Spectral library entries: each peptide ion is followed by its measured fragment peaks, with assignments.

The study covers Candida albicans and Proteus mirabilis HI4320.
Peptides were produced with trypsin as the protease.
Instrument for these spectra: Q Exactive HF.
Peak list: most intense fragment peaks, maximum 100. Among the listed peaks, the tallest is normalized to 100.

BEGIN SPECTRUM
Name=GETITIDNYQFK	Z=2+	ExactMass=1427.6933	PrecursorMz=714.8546
120.0810[100] imm. F
129.1027[46] y(1)-18
130.0867[15] y(1)-17
136.0757[40] imm. Y
141.0663[28]
143.1178[14]
146.1104[10]
147.1128[41] y(1)
148.9646[10]
155.0819[14]
159.0768[24] a(2)
169.1336[15]
171.0760[12]
175.1192[13]
187.0712[62] b(2)
187.1441[99] TI-28 internal
191.1176[11]
197.1294[14] TI-18 internal
201.1242[14]
203.0844[13]
215.1387[41] TI internal
219.1133[11]
230.0773[21] DN internal
244.1653[13]
267.1160[18]
270.1096[49] b(3)-18
288.1181[47] b(3)
288.2871[9]
294.1820[19] y(2)
309.9212[11]
330.1468[13]
342.9558[9]
350.1530[12]
355.1992[18]
361.1952[14]
390.2105[10]
404.2298[20] y(3)-18
405.2177[18] y(3)-17
420.2172[13]
422.2409[16] y(3)
538.8192[11]
669.3068[10]
699.3441[17] y(5)
718.2989[10]
720.3434[14]
767.3185[10]
814.3687[17] y(6)
871.5414[11]
927.4505[14] y(7)
1028.4922[27] y(8)
1330.8317[11]
END SPECTRUM
Reliability: 99%